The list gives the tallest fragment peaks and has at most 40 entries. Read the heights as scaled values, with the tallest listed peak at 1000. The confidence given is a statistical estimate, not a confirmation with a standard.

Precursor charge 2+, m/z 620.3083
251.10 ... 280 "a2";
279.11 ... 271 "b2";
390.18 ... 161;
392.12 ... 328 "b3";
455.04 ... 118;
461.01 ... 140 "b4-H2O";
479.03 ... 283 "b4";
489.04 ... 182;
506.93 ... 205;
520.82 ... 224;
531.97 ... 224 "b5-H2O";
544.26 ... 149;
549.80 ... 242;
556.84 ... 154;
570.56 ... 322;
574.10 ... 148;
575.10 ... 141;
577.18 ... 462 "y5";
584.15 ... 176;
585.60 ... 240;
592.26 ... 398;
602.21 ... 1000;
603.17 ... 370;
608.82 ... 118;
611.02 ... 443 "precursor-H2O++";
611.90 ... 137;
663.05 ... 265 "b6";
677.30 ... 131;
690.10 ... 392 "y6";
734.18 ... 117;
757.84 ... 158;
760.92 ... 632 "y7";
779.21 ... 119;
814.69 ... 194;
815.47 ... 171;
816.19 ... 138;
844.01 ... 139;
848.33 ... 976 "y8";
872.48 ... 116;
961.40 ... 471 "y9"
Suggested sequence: DYLSAIDDISK (confident, 99%)
Modifications: none
Monoisotopic mass: 1238.6030 Da
Mass error: -0.8 ppm
Cleavages seen: 5 of 10
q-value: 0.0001
Observed mass: 1238.602 Da
Residues whose order the peaks leave open: D1-Y2, D7-K11

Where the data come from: Cleavage enzyme: trypsin. Fragmentation: CID; instrument: Orbitrap Fusion Lumos. Low-resolution MS/MS; allow 0.5 m/z on fragment masses.